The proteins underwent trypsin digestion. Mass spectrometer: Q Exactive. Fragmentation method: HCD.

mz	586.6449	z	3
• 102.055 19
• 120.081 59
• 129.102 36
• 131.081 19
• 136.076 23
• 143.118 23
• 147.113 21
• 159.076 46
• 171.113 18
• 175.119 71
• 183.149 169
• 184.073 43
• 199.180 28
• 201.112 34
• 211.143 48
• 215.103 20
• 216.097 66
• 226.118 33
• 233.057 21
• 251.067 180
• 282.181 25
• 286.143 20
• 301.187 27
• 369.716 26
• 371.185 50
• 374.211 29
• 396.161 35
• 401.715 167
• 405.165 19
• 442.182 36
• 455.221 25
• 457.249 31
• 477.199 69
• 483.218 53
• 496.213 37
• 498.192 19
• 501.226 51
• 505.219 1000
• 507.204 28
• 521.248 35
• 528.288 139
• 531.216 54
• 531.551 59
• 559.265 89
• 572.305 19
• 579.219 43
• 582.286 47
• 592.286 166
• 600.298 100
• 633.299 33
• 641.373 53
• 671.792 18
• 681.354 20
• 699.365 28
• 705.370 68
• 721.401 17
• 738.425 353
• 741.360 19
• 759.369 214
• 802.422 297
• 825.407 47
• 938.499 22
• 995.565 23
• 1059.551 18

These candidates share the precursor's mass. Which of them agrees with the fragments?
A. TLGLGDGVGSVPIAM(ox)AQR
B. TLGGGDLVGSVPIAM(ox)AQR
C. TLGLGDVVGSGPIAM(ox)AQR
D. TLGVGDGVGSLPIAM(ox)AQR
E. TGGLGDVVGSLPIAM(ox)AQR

It is E, TGGLGDVVGSLPIAM(ox)AQR.

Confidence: 99%
Peak labels: 131.081 is a2, 159.076 is b2, 175.119 is y1, 216.097 is b3, 282.181 is internal PIA, 369.716 is y7-CH4SO^2, 374.211 is y3, 401.715 is y7^2, 457.249 is y4-CH4SO, 483.218 is b6-H2O, 501.226 is b6, 521.248 is y4, 528.288 is y5-CH4SO, 572.305 is a7, 582.286 is b7-H2O, 592.286 is y5, 600.298 is b7, 641.373 is y6-CH4SO, 681.354 is b8-H2O, 699.365 is b8, 705.370 is y6, 738.425 is y7-CH4SO, 802.422 is y7, 825.407 is b10-H2O, 938.499 is b11-H2O, 995.565 is y10-CH4SO, 1059.551 is y10